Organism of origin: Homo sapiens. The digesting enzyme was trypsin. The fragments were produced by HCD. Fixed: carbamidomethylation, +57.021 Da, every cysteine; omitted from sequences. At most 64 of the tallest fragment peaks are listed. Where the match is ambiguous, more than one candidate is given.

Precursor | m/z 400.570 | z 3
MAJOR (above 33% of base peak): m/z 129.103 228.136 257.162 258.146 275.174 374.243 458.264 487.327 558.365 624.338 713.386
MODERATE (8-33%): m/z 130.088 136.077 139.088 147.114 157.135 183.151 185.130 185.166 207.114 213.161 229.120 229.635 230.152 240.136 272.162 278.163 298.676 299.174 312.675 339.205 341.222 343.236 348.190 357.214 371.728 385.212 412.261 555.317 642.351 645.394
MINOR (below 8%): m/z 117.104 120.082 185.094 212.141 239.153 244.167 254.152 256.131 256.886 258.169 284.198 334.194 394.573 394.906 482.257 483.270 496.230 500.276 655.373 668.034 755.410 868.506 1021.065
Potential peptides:
  TKIDPSALVQK | 90%
Modified residues: none; Chemical formula: C53H94N14O17; Theoretical neutral mass: 1198.6921 Da; Matched intensity: 82%; Protein match: Ribosome biogenesis protein SLX9 homolog (SLX9, Q9NSI2); Location: 56-66; Protein's organism: Homo sapiens
Peak assignments:
m/z 147.114: y1
m/z 275.174: y2
m/z 374.243: y3
m/z 487.327: y4
m/z 244.167: y4^2
m/z 558.365: y5
m/z 645.394: y6
m/z 371.728: y7^2
m/z 230.152: b2
m/z 343.236: b3
m/z 458.264: b4
m/z 229.635: b4^2
m/z 555.317: b5
m/z 278.163: b5^2
m/z 642.351: b6
m/z 713.386: b7
m/z 129.103: y1-H2O
m/z 130.088: y1-NH3
m/z 257.162: y2-H2O
m/z 258.146: y2-NH3
m/z 357.214: y3-NH3
m/z 212.141: b2-H2O
m/z 624.338: b6-H2O
m/z 312.675: b6-H2O^2
m/z 348.190: b7-H2O^2
m/z 394.573: prec-H2O^3
m/z 157.135: int. AL-CO
m/z 185.094: int. PS
m/z 185.130: int. AL
m/z 185.166: int. LV-CO
m/z 213.161: int. LV
m/z 228.136: int. VQ
m/z 229.120: int. ID
m/z 254.152: int. SAL-H2O
m/z 256.131: int. PSA
m/z 272.162: int. SAL
m/z 284.198: int. ALV
m/z 341.222: int. LVQ
m/z 412.261: int. ALVQ
m/z 394.906: prec-H2O^3 13C